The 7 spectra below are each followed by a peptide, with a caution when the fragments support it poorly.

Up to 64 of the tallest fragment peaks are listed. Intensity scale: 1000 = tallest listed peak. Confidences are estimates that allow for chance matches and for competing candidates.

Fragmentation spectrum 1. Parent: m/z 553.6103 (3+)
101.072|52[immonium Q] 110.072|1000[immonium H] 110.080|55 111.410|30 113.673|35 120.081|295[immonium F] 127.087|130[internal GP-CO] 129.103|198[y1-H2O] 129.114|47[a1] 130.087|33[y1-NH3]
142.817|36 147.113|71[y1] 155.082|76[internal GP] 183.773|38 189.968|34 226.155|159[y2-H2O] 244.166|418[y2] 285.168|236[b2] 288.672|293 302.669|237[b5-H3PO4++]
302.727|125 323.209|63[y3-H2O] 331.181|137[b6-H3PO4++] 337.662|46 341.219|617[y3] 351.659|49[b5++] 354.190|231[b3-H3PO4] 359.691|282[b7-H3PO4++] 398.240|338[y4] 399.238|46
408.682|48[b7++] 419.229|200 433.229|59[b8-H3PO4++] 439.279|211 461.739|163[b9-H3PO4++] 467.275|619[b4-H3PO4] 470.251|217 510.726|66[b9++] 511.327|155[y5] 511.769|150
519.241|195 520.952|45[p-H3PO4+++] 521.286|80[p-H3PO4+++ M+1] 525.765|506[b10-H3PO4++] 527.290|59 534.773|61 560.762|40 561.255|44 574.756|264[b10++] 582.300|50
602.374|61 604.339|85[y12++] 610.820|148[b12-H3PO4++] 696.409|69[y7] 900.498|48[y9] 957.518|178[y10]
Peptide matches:
  RQS[Phospho]IHGGFGQLGPPK	99%
PTMs: phosphorylation on S3
Bond coverage: 12 of 14

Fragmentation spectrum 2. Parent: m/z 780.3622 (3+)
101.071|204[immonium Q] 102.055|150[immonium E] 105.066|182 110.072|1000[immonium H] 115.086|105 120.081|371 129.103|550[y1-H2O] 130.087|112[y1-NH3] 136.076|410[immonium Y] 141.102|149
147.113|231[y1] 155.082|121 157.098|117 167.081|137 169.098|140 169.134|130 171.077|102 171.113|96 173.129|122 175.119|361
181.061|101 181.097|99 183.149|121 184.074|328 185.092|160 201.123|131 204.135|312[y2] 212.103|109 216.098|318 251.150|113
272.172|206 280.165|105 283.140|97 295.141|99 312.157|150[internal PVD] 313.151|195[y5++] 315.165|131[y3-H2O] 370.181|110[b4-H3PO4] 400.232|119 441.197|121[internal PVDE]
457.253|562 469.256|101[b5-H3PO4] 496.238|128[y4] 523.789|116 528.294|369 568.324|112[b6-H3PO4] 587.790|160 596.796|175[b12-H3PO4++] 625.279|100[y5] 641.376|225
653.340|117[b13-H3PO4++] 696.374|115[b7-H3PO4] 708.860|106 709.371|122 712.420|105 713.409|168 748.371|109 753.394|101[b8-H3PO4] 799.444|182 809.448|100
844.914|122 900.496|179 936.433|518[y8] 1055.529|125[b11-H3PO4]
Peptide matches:
  RSGS[Phospho]VVQGNTSHLPVDEYEGK	65%
  RS[Phospho]GSVVQGNTSHLPVDEYEGK	30%
These differ only in where the modification sits.

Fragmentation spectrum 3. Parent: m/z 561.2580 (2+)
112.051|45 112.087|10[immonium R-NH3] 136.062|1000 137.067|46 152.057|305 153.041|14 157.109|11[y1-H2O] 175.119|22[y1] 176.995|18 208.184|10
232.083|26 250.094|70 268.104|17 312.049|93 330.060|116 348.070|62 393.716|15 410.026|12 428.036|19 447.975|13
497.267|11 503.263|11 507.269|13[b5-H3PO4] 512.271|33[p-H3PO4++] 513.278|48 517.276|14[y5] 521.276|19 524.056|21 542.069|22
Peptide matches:
  RPPSS[Phospho]PASSR	45%
  RPPS[Phospho]SPASSR	10%
  other	45%
These differ only in where the modification sits.

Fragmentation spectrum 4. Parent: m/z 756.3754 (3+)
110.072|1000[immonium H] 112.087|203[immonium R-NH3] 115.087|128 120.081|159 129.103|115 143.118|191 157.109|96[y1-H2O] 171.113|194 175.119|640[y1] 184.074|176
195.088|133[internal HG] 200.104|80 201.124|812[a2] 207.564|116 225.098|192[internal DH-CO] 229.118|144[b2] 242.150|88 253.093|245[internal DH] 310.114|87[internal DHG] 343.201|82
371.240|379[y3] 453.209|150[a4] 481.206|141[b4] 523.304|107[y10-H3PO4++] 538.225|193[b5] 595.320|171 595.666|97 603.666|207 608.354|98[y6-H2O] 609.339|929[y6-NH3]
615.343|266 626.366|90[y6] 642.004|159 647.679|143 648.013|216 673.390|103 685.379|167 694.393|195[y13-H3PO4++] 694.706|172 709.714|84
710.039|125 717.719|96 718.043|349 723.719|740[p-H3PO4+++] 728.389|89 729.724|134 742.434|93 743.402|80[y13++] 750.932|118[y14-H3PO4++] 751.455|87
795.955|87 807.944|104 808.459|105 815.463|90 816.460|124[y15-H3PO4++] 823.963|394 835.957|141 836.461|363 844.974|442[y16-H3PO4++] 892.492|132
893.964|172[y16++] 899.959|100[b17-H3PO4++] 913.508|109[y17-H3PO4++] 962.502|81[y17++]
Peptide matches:
  DIDHGMISVRPPS[Phospho]RPASPVR	55%
  DIDHGMISVRPPSRPAS[Phospho]PVR	35%
  DIDHGMIS[Phospho]VRPPSRPASPVR	5%
These differ only in where the modification sits.

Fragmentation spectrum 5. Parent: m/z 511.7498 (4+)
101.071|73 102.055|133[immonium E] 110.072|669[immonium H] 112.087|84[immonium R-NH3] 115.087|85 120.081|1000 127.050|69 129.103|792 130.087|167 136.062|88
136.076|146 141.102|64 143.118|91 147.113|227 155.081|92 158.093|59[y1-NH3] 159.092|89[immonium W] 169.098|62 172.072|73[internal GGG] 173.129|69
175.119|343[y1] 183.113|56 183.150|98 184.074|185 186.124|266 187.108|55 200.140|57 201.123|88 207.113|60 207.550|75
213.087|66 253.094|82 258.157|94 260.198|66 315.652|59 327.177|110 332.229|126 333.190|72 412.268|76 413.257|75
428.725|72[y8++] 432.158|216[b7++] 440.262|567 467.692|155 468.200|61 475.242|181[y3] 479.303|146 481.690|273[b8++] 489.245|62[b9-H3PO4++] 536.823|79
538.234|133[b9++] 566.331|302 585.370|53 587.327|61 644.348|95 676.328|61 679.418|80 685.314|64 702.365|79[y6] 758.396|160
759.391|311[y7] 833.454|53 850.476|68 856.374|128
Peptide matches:
  HGS[Phospho]TDREVLLPGGGLNWR	70%
  HGST[Phospho]DREVLLPGGGLNWR	20%
These differ only in where the modification sits.

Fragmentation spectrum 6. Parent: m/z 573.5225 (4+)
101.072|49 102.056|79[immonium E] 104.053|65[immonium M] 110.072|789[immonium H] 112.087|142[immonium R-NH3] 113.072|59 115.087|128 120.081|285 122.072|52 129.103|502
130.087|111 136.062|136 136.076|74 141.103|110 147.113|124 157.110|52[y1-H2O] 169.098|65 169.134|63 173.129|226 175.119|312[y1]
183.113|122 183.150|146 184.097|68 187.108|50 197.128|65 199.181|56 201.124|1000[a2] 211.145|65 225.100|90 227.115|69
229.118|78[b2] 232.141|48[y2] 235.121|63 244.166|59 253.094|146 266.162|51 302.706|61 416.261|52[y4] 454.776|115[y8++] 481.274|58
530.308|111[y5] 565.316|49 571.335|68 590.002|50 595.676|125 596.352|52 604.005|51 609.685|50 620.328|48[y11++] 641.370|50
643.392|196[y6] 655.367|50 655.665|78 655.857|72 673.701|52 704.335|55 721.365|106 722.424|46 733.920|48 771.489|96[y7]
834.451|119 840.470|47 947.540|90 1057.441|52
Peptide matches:
  DLSRPGT[Phospho]NMSEDHKLNALGR	45%
  DLS[Phospho]RPGTNMSEDHKLNALGR	35%
  DLSRPGTNMS[Phospho]EDHKLNALGR	5%
These differ only in where the modification sits.

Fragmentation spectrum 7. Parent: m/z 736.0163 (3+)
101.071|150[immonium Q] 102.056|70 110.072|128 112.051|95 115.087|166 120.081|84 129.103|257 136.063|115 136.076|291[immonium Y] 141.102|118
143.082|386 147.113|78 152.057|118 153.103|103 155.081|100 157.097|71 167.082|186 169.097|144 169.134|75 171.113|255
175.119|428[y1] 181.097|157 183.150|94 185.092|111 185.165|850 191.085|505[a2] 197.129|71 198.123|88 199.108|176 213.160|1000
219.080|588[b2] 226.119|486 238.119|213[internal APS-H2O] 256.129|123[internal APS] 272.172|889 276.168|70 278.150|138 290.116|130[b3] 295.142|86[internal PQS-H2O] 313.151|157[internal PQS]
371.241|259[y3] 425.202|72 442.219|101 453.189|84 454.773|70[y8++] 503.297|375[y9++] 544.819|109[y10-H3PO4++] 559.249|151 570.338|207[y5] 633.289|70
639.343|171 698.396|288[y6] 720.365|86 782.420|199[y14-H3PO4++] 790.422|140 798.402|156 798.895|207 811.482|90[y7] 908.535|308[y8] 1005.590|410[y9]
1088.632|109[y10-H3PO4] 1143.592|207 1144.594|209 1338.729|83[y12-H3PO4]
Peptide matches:
  SMAPSAPQSYT[Phospho]PPIQAQPVR	90%
  SMAPSAPQS[Phospho]YTPPIQAQPVR	10%
These differ only in where the modification sits.
PTMs: phosphorylation on T11
Bond coverage: 9 of 19

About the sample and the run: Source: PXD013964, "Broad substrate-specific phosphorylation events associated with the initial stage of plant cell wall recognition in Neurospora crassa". The material is from Neurospora crassa. Proteins were subjected to digestion with trypsin. The peptides were measured on Q Exactive.